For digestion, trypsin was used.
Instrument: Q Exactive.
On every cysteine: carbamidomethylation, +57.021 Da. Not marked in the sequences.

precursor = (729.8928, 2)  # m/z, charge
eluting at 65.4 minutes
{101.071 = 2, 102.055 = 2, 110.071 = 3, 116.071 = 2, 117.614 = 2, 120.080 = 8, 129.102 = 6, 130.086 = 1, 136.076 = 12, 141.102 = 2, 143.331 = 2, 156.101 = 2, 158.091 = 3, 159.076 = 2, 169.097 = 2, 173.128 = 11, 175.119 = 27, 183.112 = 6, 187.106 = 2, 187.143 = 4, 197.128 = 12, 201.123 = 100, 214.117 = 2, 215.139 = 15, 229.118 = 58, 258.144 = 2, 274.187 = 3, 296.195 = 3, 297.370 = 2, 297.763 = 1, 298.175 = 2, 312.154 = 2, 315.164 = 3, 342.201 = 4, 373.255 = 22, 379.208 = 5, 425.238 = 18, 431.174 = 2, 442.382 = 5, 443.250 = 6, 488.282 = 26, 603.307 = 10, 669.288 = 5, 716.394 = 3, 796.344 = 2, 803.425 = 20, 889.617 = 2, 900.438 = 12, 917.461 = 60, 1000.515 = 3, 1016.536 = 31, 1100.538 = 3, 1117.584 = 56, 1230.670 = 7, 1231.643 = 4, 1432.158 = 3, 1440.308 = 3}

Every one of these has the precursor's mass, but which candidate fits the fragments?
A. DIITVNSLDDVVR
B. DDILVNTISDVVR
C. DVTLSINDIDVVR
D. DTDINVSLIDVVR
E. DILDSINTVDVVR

DIITVNSLDDVVR (A).

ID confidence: 99%
Matched peaks:
- y1-NH3, 158.091
- y1, 175.119
- IT-CO internal, 187.143
- IT-H2O internal, 197.128
- a2, 201.123
- VN internal, 214.117
- IT internal, 215.139
- b2, 229.118
- y2, 274.187
- TVN internal, 315.164
- b3, 342.201
- y3, 373.255
- b4-H2O, 425.238
- SLDD internal, 431.174
- b4, 443.250
- y4, 488.282
- y5, 603.307
- y6, 716.394
- y7, 803.425
- y8-NH3, 900.438
- y8, 917.461
- y9, 1016.536
- y10, 1117.584
- y11, 1230.670